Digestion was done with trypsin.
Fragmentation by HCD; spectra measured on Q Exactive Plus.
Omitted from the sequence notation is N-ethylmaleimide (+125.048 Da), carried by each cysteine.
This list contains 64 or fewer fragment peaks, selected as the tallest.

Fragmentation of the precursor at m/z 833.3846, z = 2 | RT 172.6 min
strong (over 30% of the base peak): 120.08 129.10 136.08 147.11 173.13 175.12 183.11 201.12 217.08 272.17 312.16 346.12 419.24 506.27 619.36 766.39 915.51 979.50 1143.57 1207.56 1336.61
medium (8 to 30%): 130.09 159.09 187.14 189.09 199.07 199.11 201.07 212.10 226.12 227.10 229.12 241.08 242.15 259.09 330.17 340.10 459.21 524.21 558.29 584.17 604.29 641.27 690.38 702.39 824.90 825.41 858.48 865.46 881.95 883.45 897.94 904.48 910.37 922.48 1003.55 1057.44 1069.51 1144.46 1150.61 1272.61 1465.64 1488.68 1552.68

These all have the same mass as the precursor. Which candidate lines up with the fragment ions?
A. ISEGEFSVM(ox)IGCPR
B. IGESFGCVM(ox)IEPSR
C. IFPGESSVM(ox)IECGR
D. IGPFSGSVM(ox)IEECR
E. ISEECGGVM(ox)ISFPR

Answer: E (ISEECGGVM(ox)ISFPR).

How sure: 0.99
Peak labels: 120.08: F immonium | 173.13: a2 | 175.12: y1 | 183.11: b2-H2O | 189.09: int(SE-CO) | 199.07: int(SE-H2O) | 201.12: b2 | 217.08: int(SE) | 241.08: int(EE-H2O) | 259.09: int(EE) | 272.17: y2 | 312.16: b3-H2O | 330.17: b3 | 346.12: int(SEE) | 419.24: y3 | 459.21: b4 | 506.27: y4 | 604.29: y10²⁺ | 619.36: y5 | 702.39: y6-CH4SO | 766.39: y6 | 858.48: y8-CH4SO | 865.46: y7 | 904.48: y8-H2O | 915.51: y9-CH4SO | 922.48: y8 | 979.50: y9 | 1143.57: y10-CH4SO | 1207.56: y10 | 1272.61: y11-CH4SO | 1336.61: y11 | 1465.64: y12 | 1488.68: y13-CH4SO | 1552.68: y13